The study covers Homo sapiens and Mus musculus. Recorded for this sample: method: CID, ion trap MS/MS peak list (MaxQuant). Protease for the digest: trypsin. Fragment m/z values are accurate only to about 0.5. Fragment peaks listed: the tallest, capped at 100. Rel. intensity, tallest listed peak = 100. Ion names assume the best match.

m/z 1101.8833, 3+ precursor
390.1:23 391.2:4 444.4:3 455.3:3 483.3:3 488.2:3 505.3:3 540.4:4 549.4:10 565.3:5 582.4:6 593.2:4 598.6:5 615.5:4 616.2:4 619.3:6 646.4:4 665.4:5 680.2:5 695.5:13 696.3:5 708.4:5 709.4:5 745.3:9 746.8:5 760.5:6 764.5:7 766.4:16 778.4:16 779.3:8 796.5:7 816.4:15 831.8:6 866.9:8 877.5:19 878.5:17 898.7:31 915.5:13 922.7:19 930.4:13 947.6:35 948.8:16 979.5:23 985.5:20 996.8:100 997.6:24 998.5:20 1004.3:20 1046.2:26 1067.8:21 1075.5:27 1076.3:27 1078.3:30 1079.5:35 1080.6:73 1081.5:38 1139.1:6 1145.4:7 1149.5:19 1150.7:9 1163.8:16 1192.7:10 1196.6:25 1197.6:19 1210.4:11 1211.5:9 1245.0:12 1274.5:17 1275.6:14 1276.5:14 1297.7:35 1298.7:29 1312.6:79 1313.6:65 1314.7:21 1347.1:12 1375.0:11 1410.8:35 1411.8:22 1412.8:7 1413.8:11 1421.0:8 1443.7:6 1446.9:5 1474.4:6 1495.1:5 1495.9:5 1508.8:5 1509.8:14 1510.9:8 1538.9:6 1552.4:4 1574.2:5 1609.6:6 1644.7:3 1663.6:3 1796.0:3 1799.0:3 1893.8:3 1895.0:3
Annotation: 390.1 [y3+] | 505.3 [y4+] | 619.3 [y5+] | 766.4 [y6+] | 549.4 [y9++] | 1196.6 [y10+] | 1297.7 [y11+] | 1410.8 [y12+] | 1509.8 [y13+] | 1796.0 [y16+] | 898.7 [y16++] | 996.8 [y18++] | 1078.3 [y19++] | 1245.0 [y22++] | 745.3 [b6+] | 816.4 [b7+] | 979.5 [b8+] | 1149.5 [b10+] | 1312.6 [b11+] | 1508.8 [b13+] | 947.6 [b17++] | 1004.3 [b18++] | 488.2 [y4-NH3+] | 1079.5 [y9-H2O+] | 1075.5 [b9-NH3+] | 796.5 [b14-H2O++] | 391.2 [y3+ M+1] | 1150.7 [b10+ M+1] | 1197.6 [y10+ M+1] | 1298.7 [y11+ M+1] | 1313.6 [b11+ M+1] | 1411.8 [y12+ M+1] | 1510.9 [y13+ M+1]
Potential peptides:
1. (carb)-MKEIAEAYLGYPVTNAVITVPAYFNDSQR (prob. 85%)
Calculated monoisotopic mass: 3302.6282 Da; Cleavages seen: 15 of 28; Species: Homo sapiens; Residues the ladder does not order: M1-E6, L9-G10, P12-V13, T14-A16, P21-Y23, S27-R29